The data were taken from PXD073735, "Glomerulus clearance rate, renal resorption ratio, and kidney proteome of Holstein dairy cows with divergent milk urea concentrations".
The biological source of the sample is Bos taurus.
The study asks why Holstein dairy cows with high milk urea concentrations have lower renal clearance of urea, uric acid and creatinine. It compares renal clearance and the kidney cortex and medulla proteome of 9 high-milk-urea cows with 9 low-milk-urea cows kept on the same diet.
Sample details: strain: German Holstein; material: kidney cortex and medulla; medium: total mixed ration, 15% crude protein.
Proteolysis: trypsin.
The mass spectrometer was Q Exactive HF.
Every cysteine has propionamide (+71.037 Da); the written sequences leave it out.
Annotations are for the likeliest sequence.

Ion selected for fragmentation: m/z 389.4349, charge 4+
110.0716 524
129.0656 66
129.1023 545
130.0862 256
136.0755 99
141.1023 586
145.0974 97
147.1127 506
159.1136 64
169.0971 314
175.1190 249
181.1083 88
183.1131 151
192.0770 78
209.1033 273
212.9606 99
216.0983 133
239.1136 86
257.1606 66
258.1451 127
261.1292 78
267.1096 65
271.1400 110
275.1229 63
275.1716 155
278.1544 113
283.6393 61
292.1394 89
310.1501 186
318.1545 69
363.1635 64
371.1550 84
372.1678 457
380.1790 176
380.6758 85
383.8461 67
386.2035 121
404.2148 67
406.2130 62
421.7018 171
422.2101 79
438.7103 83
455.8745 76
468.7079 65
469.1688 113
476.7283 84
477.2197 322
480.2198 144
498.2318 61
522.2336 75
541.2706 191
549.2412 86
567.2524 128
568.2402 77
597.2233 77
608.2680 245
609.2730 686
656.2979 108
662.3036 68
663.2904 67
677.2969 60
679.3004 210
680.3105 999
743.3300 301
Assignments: 147.1127 y1, 275.1716 y2, 404.2148 y3, 541.2706 y4, 271.1400 y4²⁺, 656.2979 y5, 743.3300 y6, 372.1678 y6²⁺, 421.7018 y7²⁺, 310.1501 b3, 498.2318 b5, 129.1023 y1-H2O, 130.0862 y1-NH3, 257.1606 y2-H2O, 258.1451 y2-NH3, 386.2035 y3-H2O, 363.1635 y6-H2O²⁺, 476.7283 y8-H2O²⁺, 477.2197 y8-NH3²⁺, 292.1394 b3-H2O, 480.2198 b5-H2O, 567.2524 b6-H2O, 145.0974 a2, 469.1688 internal-SDHE, 110.0716 H immonium
Suggested sequence: TAHTSSQVSDHEQK
Assignment confidence: secure
Not ruled out: -
Chemical formula: C62H99N21O26
Mass error: +2.2 ppm
Share of listed intensity explained: 45%
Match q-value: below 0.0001
Protein: Septin-10 (SEPTIN10, Q2KJB1)
Location: 19-32